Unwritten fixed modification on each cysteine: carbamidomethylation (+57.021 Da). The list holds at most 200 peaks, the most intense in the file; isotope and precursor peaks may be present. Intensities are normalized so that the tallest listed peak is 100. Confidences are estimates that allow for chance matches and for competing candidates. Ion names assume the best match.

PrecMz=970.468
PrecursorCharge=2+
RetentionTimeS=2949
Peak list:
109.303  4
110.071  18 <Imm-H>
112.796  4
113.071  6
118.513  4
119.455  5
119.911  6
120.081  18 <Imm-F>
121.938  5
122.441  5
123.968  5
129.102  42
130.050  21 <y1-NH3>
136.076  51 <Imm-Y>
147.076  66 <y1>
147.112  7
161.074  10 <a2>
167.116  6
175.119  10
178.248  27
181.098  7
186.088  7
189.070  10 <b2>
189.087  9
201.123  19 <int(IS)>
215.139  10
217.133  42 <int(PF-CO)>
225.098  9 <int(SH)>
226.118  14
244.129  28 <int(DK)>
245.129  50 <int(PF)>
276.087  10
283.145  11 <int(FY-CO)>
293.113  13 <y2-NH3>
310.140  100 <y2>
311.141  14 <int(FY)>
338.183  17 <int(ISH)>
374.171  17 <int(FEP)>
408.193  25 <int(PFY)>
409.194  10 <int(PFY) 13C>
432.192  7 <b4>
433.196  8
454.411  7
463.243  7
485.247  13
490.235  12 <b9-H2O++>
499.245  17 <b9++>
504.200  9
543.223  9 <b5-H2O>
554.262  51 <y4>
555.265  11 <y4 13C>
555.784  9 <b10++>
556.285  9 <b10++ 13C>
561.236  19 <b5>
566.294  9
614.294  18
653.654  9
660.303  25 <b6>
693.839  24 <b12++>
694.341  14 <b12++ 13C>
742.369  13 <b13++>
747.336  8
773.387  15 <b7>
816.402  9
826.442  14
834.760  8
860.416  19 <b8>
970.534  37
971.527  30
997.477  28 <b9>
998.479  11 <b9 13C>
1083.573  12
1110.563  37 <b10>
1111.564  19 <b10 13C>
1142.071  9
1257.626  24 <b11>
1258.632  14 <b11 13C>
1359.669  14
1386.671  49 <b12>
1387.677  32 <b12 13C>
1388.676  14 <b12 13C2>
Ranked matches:
* GMDKEVISHIFEPFYQ (confidence 0.99)
Mods: none | Elemental formula: C90H130N20O26S | Calculated monoisotopic mass: 1938.9186 Da | Bond coverage: 13 of 15 | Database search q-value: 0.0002 | Order not shown by the fragments: G1-M2, D3-K4

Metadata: The sample was sourced from Prevotella intermedia ATCC 25611 = DSM 20706. Recorded for this sample: strain: ATCC 25611. The proteins had been digested by trypsin. Data acquired on Orbitrap Fusion Lumos.